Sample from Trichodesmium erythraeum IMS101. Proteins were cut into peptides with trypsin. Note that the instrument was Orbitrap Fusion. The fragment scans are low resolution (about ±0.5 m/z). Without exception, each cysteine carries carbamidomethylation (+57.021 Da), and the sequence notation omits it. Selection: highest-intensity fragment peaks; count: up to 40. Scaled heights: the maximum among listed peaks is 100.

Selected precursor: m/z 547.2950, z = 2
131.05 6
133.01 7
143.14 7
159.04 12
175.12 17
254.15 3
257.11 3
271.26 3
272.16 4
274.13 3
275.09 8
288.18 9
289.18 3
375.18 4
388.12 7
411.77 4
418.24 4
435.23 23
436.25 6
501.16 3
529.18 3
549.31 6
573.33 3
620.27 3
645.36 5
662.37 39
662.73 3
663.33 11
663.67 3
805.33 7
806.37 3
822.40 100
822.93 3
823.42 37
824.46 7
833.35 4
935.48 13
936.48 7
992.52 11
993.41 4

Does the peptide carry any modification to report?
No, none.

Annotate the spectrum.
131.05 (a2+); 159.04 (b2+); 175.12 (y1+); 254.15 (b3-H2O+); 272.16 (b3+); 288.18 (y2+); 411.77 (y6++); 418.24 (y3-NH3+); 435.23 (y3+); 436.25 (y3+ iso1); 529.18 (b5-NH3+); 645.36 (y5-NH3+); 662.37 (y5+); 805.33 (y6-NH3+); 806.37 (b7+); 822.40 (y6+); 935.48 (y7+); 936.48 (y7+ iso1); 992.52 (y8+); 993.41 (y8+ iso1)

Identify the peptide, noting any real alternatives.
* TGLCNLFLR	secure

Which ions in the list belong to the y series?
y1, y2, y3, y5, y6, y7 and y8.

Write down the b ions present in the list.
b2, b3 and b7.

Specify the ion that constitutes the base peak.
m/z 822.40 is due to y6+, that is, the last 6 residues (CNLFLR), charge 1+.